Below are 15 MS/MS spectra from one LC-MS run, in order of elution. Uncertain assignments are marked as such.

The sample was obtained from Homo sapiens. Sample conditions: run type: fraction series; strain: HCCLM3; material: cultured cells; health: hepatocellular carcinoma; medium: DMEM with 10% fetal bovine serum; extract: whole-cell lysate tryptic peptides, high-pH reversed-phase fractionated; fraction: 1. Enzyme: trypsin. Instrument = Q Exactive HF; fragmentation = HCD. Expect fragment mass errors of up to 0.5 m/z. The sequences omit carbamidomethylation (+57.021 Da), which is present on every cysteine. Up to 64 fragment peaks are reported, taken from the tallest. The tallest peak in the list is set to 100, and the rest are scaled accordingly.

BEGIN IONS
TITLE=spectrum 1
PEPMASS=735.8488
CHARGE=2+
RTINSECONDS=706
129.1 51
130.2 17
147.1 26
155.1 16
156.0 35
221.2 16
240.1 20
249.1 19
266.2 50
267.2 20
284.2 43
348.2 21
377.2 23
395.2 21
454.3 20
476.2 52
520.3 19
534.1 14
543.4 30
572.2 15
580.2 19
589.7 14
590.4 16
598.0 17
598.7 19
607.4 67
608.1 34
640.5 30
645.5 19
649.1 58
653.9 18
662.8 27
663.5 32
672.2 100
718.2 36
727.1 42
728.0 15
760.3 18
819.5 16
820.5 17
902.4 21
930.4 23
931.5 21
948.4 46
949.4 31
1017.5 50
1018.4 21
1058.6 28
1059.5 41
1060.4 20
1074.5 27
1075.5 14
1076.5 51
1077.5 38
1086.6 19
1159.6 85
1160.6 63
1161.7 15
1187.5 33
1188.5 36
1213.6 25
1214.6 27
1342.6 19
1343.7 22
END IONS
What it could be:
* KEHQEEVDGLHK with a sodium ion in place of a proton (+21.982 Da) (unlocalised) (90%)
Fragment assignments: y1 147.1, y2 284.2, y4 454.3, y7 819.5, y8 948.4, y9 1076.5, y10 1213.6, y10++ 607.4, y11 1342.6, y11++ 672.2, b3 395.2, b7 902.4, b8 1017.5, b9 1074.5, b10 1187.5, y1-H2O 129.1, y2-H2O 266.2, y8-H2O 930.4, y9-H2O 1058.6, b2-H2O 240.1, b3-H2O 377.2, b11++ or y11-H2O++ 662.8, parent-H2O++ 727.1, y8 isotope 949.4, b8 isotope 1018.4, b9 isotope 1075.5, y9 isotope 1077.5

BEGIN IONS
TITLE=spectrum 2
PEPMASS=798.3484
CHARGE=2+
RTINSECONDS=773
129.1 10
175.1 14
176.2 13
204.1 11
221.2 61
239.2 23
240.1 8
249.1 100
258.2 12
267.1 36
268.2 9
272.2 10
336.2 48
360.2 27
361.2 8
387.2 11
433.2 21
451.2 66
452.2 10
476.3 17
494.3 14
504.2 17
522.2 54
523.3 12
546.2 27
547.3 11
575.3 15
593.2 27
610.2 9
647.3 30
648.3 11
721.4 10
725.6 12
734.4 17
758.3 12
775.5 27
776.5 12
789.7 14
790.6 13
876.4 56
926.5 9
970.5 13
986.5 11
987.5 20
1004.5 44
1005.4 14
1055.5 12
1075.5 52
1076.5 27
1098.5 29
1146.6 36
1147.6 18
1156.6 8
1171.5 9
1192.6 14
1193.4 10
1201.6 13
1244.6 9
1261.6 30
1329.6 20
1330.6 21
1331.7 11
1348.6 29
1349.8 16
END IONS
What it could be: unassigned

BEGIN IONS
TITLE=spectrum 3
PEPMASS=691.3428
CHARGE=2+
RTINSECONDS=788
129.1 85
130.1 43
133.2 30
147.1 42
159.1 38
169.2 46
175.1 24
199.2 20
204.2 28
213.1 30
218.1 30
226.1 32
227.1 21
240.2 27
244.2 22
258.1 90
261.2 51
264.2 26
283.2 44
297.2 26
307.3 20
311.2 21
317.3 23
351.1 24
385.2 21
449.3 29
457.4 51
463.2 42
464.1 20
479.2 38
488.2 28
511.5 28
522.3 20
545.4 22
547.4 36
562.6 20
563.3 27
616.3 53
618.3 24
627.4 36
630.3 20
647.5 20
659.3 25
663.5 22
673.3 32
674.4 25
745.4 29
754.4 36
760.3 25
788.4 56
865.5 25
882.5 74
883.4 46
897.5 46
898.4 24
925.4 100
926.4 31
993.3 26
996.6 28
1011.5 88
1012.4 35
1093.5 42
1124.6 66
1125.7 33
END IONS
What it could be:
* TGVIEHEHPVNK, carrying a sodium ion in place of a proton (+21.982 Da) at an undetermined site (90%)
Fragment assignments: y1 147.1, y2 261.2, y4 457.4, y6 745.4, y7 882.5, y8 1011.5, y9 1124.6, b2 159.1, b3 258.1, b7 788.4, b8 925.4, b8++ 463.2, b11++ 618.3, y1-H2O 129.1, y2-NH3 244.2, y7-NH3 865.5, b3-H2O 240.2, y7 isotope 883.4, b8 isotope 926.4, y8 isotope 1012.4, y9 isotope 1125.7

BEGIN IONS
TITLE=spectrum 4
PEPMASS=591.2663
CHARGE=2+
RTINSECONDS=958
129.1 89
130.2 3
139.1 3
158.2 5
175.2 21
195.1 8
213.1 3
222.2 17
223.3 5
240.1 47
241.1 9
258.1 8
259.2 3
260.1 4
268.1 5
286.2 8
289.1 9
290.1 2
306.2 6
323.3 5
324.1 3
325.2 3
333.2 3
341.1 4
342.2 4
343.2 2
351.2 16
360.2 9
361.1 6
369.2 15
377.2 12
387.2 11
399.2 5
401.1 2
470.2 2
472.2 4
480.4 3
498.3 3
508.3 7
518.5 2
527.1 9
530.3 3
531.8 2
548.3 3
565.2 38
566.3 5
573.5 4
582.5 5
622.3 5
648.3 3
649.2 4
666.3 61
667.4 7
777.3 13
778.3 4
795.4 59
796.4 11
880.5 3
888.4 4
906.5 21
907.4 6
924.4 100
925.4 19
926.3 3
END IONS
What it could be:
* EKEETGMAMR (99%)
Bonds covered: 9 of 9
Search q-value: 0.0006
Peptide ends: one end was not made by the enzyme
Fragment assignments: y1 175.2, y2 306.2, y3 377.2, y4 508.3, y5 565.2, y6 666.3, y7 795.4, y8 924.4, y9++ 527.1, b2 258.1, b3 387.2, y1-NH3 158.2, y2-NH3 289.1, y3-NH3 360.2, y5-NH3 548.3, y6-H2O 648.3, y8-H2O 906.5, b2-H2O 240.1, b3-H2O 369.2, b4-H2O 498.3, y7-H2O or a7 777.3, y5 isotope 566.3, y6 isotope 667.4, y7 isotope 796.4, y8 isotope 925.4

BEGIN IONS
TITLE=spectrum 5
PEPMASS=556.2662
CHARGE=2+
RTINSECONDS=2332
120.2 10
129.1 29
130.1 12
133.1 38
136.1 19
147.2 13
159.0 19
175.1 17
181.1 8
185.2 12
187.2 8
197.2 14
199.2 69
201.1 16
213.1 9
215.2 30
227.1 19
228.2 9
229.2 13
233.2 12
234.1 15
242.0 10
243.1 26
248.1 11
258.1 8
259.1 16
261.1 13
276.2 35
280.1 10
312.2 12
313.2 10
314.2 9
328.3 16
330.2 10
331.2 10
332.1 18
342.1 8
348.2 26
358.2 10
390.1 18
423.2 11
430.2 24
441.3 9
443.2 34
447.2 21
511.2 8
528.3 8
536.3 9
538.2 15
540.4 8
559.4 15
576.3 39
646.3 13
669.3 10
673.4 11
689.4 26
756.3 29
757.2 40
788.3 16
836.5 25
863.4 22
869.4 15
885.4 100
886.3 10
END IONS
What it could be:
* LLPDDPYEK and a sodium ion in place of a proton (+21.982 Da), position not fixed by the fragments (90%)
Fragment assignments: y1 147.2, y2 276.2, y4 536.3, y6 788.3, y7 885.4, y7++ 443.2, b2 227.1, b5 576.3, b7 836.5, y1-H2O 129.1, y2-H2O 258.1, a2 199.2, y5 or b6 673.4, immonium Y 136.1, y7 isotope 886.3

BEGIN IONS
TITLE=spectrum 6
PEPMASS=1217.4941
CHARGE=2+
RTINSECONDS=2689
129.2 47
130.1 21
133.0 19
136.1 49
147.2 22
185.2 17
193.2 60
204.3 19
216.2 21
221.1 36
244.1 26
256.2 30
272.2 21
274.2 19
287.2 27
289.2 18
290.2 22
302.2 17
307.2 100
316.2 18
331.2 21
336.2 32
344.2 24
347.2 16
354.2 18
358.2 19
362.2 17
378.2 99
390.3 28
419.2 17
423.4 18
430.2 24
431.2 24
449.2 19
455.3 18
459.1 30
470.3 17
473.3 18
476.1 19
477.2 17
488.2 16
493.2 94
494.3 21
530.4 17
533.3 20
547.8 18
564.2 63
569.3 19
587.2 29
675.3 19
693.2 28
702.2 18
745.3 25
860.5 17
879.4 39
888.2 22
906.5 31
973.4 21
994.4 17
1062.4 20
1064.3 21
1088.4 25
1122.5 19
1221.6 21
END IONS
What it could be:
* GYDSAGVGFDGGNDKDWEAN(deam)ACK (98%)
Bonds covered: 12 of 22
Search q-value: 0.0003
Fragment assignments: y1 147.2, y2 307.2, y3 378.2, y4 493.2, y5 564.2, y6 693.2, y7 879.4, y8 994.4, y9 1122.5, b2 221.1, b3 336.2, b5 494.3, y1-H2O 129.2, y2-H2O 289.2, y2-NH3 290.2, y6-H2O 675.3, b6-H2O 533.3, a2 193.2, b5-H2O or y4-NH3 476.1, immonium Y 136.1

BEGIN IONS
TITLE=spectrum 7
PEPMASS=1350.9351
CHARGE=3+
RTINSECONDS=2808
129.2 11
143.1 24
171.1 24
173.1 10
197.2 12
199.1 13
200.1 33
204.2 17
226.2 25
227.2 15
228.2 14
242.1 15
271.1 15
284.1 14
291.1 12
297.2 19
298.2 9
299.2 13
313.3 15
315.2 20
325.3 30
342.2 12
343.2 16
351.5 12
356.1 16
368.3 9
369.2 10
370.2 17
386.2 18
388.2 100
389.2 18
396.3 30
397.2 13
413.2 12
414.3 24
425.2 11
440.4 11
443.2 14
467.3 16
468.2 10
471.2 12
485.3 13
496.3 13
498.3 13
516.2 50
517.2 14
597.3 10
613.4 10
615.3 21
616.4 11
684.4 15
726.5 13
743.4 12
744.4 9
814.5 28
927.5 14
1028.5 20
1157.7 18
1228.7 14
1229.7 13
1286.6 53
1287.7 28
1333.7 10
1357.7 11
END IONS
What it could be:
* AVATAAQAQTGPEEDSGSSEEESDSEEEAETLAQVKPSGK at M+1 (85%)
* something unlisted (15%)
Bonds covered: 19 of 39
Fragment assignments: y2 204.2, y3 291.1, y4 388.2, y5 516.2, y6 615.3, y7 743.4, y8 814.5, y9 927.5, y10 1028.5, y11 1157.7, y12 1228.7, y13 1357.7, b2 171.1, b3 242.1, b4 343.2, b5 414.3, b6 485.3, b7 613.4, b8 684.4, y4-H2O 370.2, y5-H2O 498.3, y7-NH3 726.5, b4-H2O 325.3, b5-H2O 396.3, b6-H2O 467.3, a2 143.1, a4 315.2, a5 386.2, y4 isotope 389.2, y5 isotope 517.2, y6 isotope 616.4, y12 isotope 1229.7

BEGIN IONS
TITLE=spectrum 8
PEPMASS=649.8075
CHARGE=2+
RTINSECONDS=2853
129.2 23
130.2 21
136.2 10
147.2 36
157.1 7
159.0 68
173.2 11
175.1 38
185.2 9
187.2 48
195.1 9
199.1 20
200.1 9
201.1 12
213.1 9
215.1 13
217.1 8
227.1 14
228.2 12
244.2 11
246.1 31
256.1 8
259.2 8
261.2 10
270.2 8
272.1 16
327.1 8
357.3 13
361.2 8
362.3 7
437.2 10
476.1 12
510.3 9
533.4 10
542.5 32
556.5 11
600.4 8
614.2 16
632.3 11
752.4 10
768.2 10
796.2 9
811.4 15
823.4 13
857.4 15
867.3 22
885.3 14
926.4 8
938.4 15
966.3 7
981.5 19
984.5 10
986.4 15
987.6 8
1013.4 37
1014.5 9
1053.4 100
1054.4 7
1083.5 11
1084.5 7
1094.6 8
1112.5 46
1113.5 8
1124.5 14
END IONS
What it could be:
* SVVSDLEADDVK + a sodium ion in place of a proton (+21.982 Da) (site open) (90%)
Fragment assignments: y1 147.2, y2 246.1, y3 361.2, y4 476.1, y7 811.4, y8 926.4, y9 1013.4, y10 1112.5, b2 187.2, b7 752.4, b8 823.4, b9 938.4, b10 1053.4, y1-H2O 129.2, y10-H2O 1094.6, a2 159.0, y9 isotope 1014.5, b10 isotope 1054.4, y10 isotope 1113.5

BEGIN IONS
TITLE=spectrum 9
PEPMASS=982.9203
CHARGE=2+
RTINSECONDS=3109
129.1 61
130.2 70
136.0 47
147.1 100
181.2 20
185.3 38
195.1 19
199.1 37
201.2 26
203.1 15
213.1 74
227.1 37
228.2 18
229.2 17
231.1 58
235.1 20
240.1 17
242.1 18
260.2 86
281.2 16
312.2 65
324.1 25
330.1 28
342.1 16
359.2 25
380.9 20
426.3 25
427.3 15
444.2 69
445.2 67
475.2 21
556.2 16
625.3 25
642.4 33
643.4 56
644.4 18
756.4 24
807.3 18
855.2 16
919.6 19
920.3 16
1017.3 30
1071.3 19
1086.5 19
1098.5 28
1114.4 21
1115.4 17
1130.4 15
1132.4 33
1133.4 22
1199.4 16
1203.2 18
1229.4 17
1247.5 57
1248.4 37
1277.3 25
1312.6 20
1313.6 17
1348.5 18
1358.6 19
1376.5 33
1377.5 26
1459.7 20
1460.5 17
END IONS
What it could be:
* ETVYCLNDDDETEVLK + a sodium ion in place of a proton (+21.982 Da) (site open) (90%)
Fragment assignments: y1 147.1, y2 260.2, y3 359.2, y10 1199.4, y11 1312.6, b2 231.1, b3 330.1, b8 1017.3, b9 1132.4, b10 1247.5, b11 1376.5, y1-H2O 129.1, y2-H2O 242.1, b2-H2O 213.1, b3-H2O 312.2, b4-H2O 475.2, b9-H2O 1114.4, b10-H2O 1229.4, a2 203.1, a5 625.3, a11 1348.5, immonium Y 136.0, b9 isotope 1133.4, b10 isotope 1248.4, y11 isotope 1313.6, b11 isotope 1377.5

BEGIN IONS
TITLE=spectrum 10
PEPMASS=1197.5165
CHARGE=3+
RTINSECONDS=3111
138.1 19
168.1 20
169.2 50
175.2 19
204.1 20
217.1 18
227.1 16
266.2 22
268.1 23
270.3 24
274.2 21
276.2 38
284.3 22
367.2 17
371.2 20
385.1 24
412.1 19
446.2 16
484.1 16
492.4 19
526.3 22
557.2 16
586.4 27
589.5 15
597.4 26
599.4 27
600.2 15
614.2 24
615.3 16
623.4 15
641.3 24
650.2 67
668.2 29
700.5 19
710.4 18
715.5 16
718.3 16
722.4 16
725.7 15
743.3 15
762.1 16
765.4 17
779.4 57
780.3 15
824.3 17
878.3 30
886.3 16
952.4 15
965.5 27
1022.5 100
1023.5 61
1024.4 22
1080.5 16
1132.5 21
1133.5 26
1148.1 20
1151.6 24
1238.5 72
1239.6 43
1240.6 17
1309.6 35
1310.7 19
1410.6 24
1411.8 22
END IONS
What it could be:
* SM(ox)PVSLEDSGEPTSCPATDAETASEGSVESASETR at M+3 (60%)
* SMPVSLEDSGEP(ox)TSCPATDAETASEGSVESASETR at M+3 (15%)
* SMPVSLEDSGEPTSCP(ox)ATDAETASEGSVESASETR at M+3 (10%)
Fragment assignments (first sequence): y1 175.2, y2 276.2, y4 492.4, y6 650.2, y7 779.4, y8 878.3, y9 965.5, y10 1022.5, y11 1151.6, y12 1238.5, y13 1309.6, y14 1410.6, y11-H2O 1133.5, b2-H2O 217.1, b21-H2O++ 1080.5, y7 isotope 780.3, y10 isotope 1023.5, y12 isotope 1239.6, y13 isotope 1310.7, y14 isotope 1411.8

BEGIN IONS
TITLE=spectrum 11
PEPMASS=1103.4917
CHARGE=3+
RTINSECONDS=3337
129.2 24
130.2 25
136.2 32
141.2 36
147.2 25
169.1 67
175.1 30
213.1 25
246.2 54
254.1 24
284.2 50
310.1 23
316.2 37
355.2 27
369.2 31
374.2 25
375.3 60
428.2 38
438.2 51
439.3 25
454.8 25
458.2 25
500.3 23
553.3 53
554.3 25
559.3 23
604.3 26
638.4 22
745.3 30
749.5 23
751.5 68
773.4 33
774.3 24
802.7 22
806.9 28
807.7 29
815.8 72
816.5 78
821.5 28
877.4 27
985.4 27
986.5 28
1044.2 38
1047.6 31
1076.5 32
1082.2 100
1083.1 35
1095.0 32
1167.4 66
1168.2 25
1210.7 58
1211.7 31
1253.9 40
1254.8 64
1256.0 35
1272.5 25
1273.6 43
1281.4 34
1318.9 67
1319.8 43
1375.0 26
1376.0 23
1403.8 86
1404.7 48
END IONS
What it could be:
* ADPAFGLESSGIAGTTSDEPERIEESGNDEAR at M+1 (35%)
* ADPAFGLESSGIAGTTSDEPERIEESGN(deam)DEAR (25%)
* something unlisted (40%)
Fragment assignments (first sequence): y1 175.1, y2 246.2, y3 375.3, y5 604.3, y8 877.4, y11++ 638.4, y12 1404.7, y13++ 751.5, y20++ 1082.2, y22++ 1167.4, y23++ 1210.7, y23+++ 807.7, y24++ 1253.9, y25++ 1318.9, y26++ 1375.0, y27++ 1403.8, y28+++ 985.4, b3 284.2, b4 355.2, b6 559.3, b14 1273.6, b22++ 1095.0, b2-H2O 169.1

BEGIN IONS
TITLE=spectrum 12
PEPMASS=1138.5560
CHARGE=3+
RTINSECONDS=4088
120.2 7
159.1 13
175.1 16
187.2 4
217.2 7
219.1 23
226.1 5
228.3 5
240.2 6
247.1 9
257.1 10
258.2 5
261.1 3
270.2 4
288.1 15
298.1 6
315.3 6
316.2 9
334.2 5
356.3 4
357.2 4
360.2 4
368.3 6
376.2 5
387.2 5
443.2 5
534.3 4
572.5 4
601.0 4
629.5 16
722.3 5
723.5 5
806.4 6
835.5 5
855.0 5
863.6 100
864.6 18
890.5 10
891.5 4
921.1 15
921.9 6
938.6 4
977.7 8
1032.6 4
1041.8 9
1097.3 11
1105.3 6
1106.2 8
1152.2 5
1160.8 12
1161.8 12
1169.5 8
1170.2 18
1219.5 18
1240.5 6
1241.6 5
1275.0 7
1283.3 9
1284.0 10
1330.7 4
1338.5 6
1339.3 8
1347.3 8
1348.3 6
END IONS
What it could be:
* FVSEAWQQVQQQLDGGPAGEGGPRPVQYVER at M+1 (85%)
* something unlisted (15%)
Bonds covered: 17 of 30
Fragment assignments: y1 175.1, y7 890.5, y9++ 572.5, y10++ 601.0, y11++ 629.5, y15++ 806.4, y17++ 863.6, y18++ 921.1, y19++ 977.7, y20++ 1041.8, y22++ 1169.5, y23++ 1219.5, y24++ 1283.3, y25++ 1347.3, b2 247.1, b3 334.2, b5 534.3, y20-H2O++ 1032.6, y22-H2O++ 1160.8, b3-H2O 316.2, a2 219.1, immonium W 159.1, y7 isotope 891.5

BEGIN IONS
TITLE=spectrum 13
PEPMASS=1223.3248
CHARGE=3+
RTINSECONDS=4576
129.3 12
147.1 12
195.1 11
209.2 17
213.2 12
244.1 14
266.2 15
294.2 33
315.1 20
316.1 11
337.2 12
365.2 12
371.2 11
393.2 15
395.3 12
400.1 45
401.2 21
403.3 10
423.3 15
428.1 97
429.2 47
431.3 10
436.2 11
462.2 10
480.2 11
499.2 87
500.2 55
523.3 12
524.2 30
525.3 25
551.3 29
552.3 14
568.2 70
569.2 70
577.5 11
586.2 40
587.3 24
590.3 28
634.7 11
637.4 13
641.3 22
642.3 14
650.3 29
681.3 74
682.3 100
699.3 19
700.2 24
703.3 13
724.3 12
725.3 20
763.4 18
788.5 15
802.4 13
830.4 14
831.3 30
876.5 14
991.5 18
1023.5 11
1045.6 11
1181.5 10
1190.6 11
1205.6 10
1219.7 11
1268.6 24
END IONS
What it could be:
* TLAHGAVLLDLDQQTLPGVAHQVVEQMVISDQIK at M+1 (90%)
Bonds covered: 13 of 33
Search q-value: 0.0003
Fragment assignments: y1 147.1, y5 590.3, y6 703.3, y7 802.4, y10 1190.6, b4 423.3, b5 480.2, b6 551.3, b7 650.3, b8 763.4, b9 876.5, b10 991.5, b12 1219.7, y3-NH3 371.2, b5-H2O 462.2, a6 523.3

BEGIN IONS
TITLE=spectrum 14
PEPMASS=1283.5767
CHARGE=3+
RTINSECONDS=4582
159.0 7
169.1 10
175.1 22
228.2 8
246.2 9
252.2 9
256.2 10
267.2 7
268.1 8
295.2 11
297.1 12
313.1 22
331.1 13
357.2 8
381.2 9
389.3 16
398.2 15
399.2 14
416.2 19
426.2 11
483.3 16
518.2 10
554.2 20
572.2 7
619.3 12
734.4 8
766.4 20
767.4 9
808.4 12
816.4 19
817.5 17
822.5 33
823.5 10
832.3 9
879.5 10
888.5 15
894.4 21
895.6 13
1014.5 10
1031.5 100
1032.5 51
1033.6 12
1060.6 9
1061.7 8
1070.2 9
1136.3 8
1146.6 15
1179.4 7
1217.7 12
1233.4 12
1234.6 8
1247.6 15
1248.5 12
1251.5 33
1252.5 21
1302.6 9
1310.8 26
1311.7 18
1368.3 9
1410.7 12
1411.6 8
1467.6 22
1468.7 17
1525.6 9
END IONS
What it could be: unidentified

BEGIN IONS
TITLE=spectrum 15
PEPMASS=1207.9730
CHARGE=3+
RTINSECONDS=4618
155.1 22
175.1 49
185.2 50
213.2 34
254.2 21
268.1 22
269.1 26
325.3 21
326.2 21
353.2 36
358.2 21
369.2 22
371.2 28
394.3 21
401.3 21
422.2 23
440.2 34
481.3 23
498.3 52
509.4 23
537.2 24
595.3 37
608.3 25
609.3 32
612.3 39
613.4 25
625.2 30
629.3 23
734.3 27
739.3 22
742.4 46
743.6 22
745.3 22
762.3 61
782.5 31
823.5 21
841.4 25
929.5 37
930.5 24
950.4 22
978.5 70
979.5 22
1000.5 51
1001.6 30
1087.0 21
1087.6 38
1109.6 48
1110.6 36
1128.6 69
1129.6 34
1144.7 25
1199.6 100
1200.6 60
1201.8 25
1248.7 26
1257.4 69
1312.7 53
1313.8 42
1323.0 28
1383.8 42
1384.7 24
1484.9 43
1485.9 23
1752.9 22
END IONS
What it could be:
* VIGTLEEVHMPQN(deam)GINHPGITALAQAFAVNPLLR (80%)
* VIGTLEEVHMPQNGIN(deam)HPGITALAQAFAVNPLLR (10%)
Fragment assignments (first sequence): y1 175.1, y3 401.3, y4 498.3, y5 612.3, y7 782.5, y8 929.5, y9 1000.5, y10 1128.6, y11 1199.6, y12 1312.7, y13 1383.8, y14 1484.9, y21++ 1087.0, y22++ 1144.7, y24++ 1257.4, y25++ 1323.0, b2 213.2, b4 371.2, b7 742.4, b8 841.4, b9 978.5, b10 1109.6, y4-NH3 481.3, y33-H2O++ 1752.9, b4-H2O 353.2, b8-H2O 823.5, a2 185.2, a9 950.4, b6-H2O or y5-NH3 595.3, b7 isotope 743.6, y8 isotope 930.5, b9 isotope 979.5, y9 isotope 1001.6, b10 isotope 1110.6, y10 isotope 1129.6, y11 isotope 1200.6, y12 isotope 1313.8, y13 isotope 1384.7, y14 isotope 1485.9